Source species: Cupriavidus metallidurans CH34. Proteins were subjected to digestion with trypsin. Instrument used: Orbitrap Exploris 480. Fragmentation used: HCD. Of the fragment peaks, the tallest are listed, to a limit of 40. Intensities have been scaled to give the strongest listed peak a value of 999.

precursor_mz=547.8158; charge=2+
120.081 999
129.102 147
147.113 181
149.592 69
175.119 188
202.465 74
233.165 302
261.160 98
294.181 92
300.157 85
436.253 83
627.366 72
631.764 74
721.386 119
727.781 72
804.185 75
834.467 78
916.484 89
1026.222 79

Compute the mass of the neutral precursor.
It comes to 1093.617 Da, via (m/z − 1.00728) × 2.

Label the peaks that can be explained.
immonium F at 120.081, y1-H2O at 129.102, y1 at 147.113, a2 at 233.165, b2 at 261.160, y2 at 294.181, int. IDA at 300.157, y4 at 436.253, y7 at 721.386, y8 at 834.467

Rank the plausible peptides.
LFIDAVAAFK (confidence 0.99)

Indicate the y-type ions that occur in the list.
y1, y2, y4, y7 and y8.